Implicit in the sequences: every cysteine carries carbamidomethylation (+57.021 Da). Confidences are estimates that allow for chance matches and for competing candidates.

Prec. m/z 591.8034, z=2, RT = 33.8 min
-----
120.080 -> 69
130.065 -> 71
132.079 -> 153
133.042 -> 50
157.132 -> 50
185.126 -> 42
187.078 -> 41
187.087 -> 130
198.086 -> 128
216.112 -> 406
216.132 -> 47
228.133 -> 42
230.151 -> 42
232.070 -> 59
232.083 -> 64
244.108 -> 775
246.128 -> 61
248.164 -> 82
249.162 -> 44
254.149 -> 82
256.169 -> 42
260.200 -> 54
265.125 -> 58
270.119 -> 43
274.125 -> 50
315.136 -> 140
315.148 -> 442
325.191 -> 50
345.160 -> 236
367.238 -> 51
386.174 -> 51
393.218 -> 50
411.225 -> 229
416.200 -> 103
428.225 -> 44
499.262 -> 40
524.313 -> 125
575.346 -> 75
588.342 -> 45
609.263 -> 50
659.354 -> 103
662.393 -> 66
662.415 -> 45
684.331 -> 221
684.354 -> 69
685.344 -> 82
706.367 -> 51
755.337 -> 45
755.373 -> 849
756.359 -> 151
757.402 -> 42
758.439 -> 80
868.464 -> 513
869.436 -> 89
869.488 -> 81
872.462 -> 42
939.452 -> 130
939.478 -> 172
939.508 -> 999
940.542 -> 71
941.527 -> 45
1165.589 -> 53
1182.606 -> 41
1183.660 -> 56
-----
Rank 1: GWAIACIYTK (confidence 99%)
PTMs: only the fixed ones
Elemental formula: C55H83N13O14S
Monoisotopic mass: 1181.5903 Da
Measured neutral mass: 1181.592 Da
Residues whose order the peaks leave open: G1-W2, T9-K10
Identified fragments:
133.042: Imm-C(cam)
216.112: a2
230.151: y2-H2O
244.108: b2
246.128: int CI-CO
248.164: y2
274.125: int CI
315.148: b3
345.160: int IAC
393.218: y3-H2O
411.225: y3
416.200: int AIAC
428.225: b4
499.262: b5
524.313: y4
684.331: y5
755.373: y6
868.464: y7
939.508: y8
1182.606: precursor

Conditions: The sample analysed here came from Schistosoma haematobium. Sample details: strain: Egyptian strain. Enzymatic digestion was performed using trypsin. Acquired on TripleTOF 5600.